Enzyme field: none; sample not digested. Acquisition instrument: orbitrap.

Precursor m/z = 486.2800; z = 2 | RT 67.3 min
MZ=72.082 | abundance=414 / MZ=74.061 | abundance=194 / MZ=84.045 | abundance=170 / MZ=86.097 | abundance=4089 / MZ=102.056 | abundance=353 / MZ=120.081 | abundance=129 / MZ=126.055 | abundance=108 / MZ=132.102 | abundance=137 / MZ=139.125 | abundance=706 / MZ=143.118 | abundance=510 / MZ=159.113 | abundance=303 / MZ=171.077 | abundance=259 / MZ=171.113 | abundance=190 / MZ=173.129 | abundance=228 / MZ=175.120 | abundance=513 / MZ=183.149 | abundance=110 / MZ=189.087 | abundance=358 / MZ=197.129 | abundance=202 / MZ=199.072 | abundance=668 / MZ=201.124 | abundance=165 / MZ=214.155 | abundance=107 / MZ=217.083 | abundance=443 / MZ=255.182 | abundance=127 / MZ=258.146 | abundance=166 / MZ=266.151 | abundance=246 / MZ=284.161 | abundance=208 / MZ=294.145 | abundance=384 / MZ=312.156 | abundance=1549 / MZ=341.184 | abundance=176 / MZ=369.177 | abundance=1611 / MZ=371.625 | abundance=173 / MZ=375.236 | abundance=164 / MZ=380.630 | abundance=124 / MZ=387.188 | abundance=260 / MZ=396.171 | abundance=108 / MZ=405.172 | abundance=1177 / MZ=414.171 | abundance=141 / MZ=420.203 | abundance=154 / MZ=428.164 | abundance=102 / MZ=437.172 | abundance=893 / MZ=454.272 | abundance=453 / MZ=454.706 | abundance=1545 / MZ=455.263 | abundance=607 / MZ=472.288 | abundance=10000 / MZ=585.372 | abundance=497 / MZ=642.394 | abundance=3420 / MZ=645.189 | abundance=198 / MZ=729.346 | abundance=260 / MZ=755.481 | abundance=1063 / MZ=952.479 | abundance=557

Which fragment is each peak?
{"y1 +R": 175.12, "y3 +SL": 375.24, "y4 +P": 472.29, "y5 +I": 585.37, "y6 +G": 642.39, "y7 +L": 755.48, "b2 +ES": 217.08, "b4 +LG": 387.19, "y4-NH3": 455.26, "b2-H2O": 199.07, "b3-H2O": 312.16, "b4-H2O": 369.18, "a1": 102.06, "a2": 189.09, "internal-LG-CO": 143.12, "internal-LG": 171.11, "internal-SL-CO": 173.13, "internal-SL": 201.12, "internal-SLG": 258.15, "Imm-E-H2O": 84.05, "Imm-L/I": 86.10}

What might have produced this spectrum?
ESLGIPSLR
P(correct): 0.99